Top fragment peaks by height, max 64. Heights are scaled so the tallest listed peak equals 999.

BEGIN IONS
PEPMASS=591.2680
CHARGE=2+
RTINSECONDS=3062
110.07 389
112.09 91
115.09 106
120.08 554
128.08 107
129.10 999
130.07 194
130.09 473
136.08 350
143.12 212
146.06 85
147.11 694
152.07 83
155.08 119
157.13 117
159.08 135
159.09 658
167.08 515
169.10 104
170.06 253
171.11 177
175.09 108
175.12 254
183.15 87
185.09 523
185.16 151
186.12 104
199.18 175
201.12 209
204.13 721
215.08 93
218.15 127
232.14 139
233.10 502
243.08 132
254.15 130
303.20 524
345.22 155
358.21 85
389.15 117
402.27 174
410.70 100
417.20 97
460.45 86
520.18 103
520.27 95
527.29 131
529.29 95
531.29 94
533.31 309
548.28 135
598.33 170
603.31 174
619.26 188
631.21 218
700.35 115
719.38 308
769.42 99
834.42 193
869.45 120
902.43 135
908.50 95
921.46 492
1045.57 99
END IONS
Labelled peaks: y(1) +K 147.11; y(2) +G 204.13; y(3) +V 303.20; y(4) +V 402.27; y(5) +M 533.31; y(6) +W 719.38; y(7) +D 834.42; y(8) +S 921.46; y(1)-H2O 129.10; y(1)-NH3 130.09; y(2)-H2O 186.12; b(2)-H2O 243.08; b(5)-H2O 631.21; a(2) 233.10; internal SDW 389.15; internal WMV 417.20; imm(W) 159.09
Best match: EMSDWMVVGK
Assignment confidence: 99%
Mods: none
Elemental formula: C51H80N12O16S2
Calculated mass: 1180.5257 Da
Mass error: -3.6 ppm
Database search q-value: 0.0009

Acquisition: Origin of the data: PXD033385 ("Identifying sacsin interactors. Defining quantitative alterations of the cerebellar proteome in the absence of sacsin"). Species in the dataset: Homo sapiens and Mus musculus. Conditions of this sample: strain: C57BL/6; material: cerebellum; genotype: wild type; extract: whole tissue lysate (8 M urea); method: Orbitrap Exploris 480. Peptides were generated by digestion with trypsin. The data were collected using HCD fragmentation.